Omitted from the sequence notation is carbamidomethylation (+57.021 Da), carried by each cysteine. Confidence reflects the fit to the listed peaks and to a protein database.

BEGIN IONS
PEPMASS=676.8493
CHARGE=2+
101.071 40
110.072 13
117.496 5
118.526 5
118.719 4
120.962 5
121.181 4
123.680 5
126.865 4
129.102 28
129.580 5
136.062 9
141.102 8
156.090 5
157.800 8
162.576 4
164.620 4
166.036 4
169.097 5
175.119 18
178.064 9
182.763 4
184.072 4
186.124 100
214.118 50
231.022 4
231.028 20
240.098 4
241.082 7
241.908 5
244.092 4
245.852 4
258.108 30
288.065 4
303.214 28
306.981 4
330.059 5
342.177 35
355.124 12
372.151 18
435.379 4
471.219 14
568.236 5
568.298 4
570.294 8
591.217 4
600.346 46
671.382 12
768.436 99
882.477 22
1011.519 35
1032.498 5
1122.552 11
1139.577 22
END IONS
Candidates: {"NVQENPAPAEKR": "almost certain"}
Molecular formula: C56H93N19O20; Monoisotopic mass: 1351.6844 Da; Mass error: -0.3 ppm; Intensity explained: 74%; Bonds covered: 8 of 11; Organism: Mus musculus; Observed mass: 1351.684 Da
Fragment annotation: {"y1 +R": 175.119, "y2 +K": 303.214, "y5 +PAE": 600.346, "y6 +A": 671.382, "y7 +P": 768.436, "y8 +N": 882.477, "y9 +E": 1011.519, "y10 +Q": 1139.577, "y10^2": 570.294, "b2 +NV": 214.118, "b3 +Q": 342.177, "b4 +E": 471.219, "y10-17": 1122.552, "b5-17": 568.236, "a2": 186.124, "PA-28 internal": 141.102, "PA internal": 169.097, "QE-18 internal": 240.098, "EN internal": 244.092, "QE internal": 258.108, "QEN internal": 372.151, "Imm-Q": 101.071}

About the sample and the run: Sample species: Mus musculus. Digestion enzyme: trypsin. The peptides were measured on Q Exactive HF. Fragment m/z values are singly charged equivalents where a charge could be assigned, and as recorded otherwise.